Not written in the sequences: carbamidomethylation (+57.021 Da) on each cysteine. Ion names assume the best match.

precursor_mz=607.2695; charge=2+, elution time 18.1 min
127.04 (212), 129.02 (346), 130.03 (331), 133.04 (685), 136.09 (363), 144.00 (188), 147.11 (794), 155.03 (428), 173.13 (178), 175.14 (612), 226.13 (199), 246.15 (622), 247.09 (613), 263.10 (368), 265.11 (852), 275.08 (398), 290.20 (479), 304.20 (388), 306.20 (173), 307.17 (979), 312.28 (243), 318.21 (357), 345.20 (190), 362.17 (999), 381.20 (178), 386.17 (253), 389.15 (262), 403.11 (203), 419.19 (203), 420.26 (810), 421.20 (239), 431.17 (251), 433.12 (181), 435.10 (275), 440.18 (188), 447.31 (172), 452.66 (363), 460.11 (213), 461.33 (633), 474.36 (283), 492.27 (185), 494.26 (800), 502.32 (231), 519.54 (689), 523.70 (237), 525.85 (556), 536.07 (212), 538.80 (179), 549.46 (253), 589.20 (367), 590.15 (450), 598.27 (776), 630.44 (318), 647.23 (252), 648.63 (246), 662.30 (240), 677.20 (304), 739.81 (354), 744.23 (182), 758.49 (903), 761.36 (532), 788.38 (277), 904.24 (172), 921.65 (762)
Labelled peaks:
- y1, 147.11
- y2, 307.17
- y3, 420.26
- y6, 761.36
- y6^2+, 381.20
- y7, 921.65
- y7^2+, 461.33
- y4-NH3, 502.32
- b2-H2O, 275.08
- b3-H2O, 435.10
- a2, 265.11
- precursor-H2O^2+, 598.27
- imm(Y), 136.09
- y3 M+1, 421.20
Likeliest peptide: EYCNQVLCK (very strong)
Modified residues: only the fixed ones
Molecular formula: C50H80N14O17S2
Theoretical neutral mass: 1212.5267 Da
Share of listed intensity explained: 31%
Bonds covered: 5 of 8
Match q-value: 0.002
From protein: Selenocysteine insertion sequence-binding protein 2-like (SECISBP2L, Q93073)
Protein's organism: Homo sapiens
Order not fixed by the main ion series: E1-Y2, N4-V6

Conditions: The study covers Homo sapiens and Human coronavirus OC43. The digest was prepared with trypsin. Precursors were fragmented using HCD; instrument: Orbitrap Fusion Lumos. Fragment m/z values are accurate only to about 0.5.